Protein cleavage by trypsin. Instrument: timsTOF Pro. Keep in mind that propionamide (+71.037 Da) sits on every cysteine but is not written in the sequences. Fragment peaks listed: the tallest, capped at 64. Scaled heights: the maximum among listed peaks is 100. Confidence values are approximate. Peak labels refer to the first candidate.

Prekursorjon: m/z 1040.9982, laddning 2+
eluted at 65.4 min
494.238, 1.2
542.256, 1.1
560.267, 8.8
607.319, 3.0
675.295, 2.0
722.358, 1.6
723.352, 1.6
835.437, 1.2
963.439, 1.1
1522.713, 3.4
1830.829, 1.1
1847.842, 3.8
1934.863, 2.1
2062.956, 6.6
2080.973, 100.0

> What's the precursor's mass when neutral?
2079.982 Da = 2 × (m/z − 1.00728).

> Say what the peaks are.
- y5, 560.267
- y6, 675.295
- y15, 1830.829
- b4, 494.238
- b5, 607.319
- b6, 722.358
- b7, 835.437
- b15, 1847.842
- b16, 1934.863
- y5-H2O, 542.256
- y16-H2O 2+, 963.439
- parent, 2080.973

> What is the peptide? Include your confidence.
HLNEIDLFHCIDPNDSK
Chance of being right: 99%

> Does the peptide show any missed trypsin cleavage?
Zero.

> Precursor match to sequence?
The theoretical value, m/z 1040.9915, yields a relative error of +6.5 ppm.

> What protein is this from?
Prostaglandin E synthase 3 (PTGES3, Q15185), residues 49 to 65.